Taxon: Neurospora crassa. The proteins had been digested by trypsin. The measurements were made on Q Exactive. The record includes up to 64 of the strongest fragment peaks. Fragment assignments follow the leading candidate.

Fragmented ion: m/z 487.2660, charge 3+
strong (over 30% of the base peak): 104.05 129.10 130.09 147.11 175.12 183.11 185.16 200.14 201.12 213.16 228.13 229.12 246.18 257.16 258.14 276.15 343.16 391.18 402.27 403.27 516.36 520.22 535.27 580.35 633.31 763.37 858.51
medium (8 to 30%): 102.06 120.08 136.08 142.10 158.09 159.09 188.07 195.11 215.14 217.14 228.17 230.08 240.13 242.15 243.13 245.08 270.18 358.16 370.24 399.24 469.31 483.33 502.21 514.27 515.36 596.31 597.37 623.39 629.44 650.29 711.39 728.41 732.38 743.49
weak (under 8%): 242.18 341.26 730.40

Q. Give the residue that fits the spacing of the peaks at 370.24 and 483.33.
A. The step is 113.09; leucine or isoleucine (L/I) has residue mass 113.08 and matches it.

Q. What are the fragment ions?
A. 147.11 y1 +K, 276.15 y2 +E, 391.18 y3 +D, 520.22 y4 +E, 633.31 y5 +I, 732.38 y6 +V, 242.18 b2 +KL, 370.24 b3 +Q, 483.33 b4 +I, 597.37 b5 +N, 728.41 b6 +M, 129.10 y1-H2O, 130.09 y1-NH3, 258.14 y2-H2O, 502.21 y4-H2O, 580.35 b5-NH3, 711.39 b6-NH3, 730.40 precursor++, 358.16 IED internal, 102.06 immonium E, 104.05 immonium M

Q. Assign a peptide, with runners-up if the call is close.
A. KLQINMVIEDEK
Probability: 99%
Not ruled out: none found

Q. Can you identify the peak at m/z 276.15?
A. m/z 276.15 = y2; the last 2 residues (EK), charge 1+.